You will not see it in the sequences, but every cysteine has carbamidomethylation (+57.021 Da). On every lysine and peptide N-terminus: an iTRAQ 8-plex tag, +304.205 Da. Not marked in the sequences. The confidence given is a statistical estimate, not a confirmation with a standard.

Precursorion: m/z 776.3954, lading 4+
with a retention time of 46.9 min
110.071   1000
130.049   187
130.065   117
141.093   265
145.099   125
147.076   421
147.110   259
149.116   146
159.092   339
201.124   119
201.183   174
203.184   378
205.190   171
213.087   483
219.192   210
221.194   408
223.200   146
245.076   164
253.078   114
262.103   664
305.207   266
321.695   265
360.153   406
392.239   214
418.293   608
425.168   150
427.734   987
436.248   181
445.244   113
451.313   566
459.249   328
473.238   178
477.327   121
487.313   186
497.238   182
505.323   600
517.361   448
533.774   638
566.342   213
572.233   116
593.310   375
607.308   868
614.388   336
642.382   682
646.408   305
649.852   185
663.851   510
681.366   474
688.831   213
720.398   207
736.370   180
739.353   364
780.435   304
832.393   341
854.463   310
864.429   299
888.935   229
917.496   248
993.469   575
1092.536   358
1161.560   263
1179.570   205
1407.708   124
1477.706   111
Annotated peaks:
mz,ion
451.313,y1
566.342,y2
681.366,y3
780.435,y4
917.496,y5
459.249,y5++
688.831,y10++
1477.706,y11
739.353,y11++
832.393,y12++
888.935,y13++
392.239,b1
505.323,b2
642.382,b3
321.695,b3++
854.463,b5
427.734,b5++
533.774,b7++
607.308,b8++
663.851,b9++
720.398,b10++
487.313,b2-H2O
477.327,a2
614.388,a3
213.087,int(PD)
360.153,int(PDF)
473.238,int(PDFI)
572.233,int(PDPDF)
110.071,H immonium
159.092,W immonium
ID: SLHPDPDFILWTGDDTAHVDDK
Estimated confidence: secure, 99%
Not ruled out: n/a
PTMs: only the fixed ones; Calculated monoisotopic mass: 3101.5556 Da; Share of listed intensity explained: 57%; Cleavages seen: 15 of 21; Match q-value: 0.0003; From protein: Putative acid sphingomyelinase-like phosphodiesterase 3b (C7M84_006065, A0A3R7QRD7); Residues: 40-61; Protein's organism: Penaeus vannamei; Precursor neutral mass: 3101.552 Da; Order not shown by the fragments: P4-D5, P6-D7, G13-A17

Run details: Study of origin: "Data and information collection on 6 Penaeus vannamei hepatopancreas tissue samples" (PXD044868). The origin of the sample is Penaeus vannamei. Experimental condition: material: hepatopancreas; treatment: white spot syndrome virus infection; time: 12 h post infection. Peptides were generated by digestion with trypsin. Mass spectrometer used: Q Exactive HF.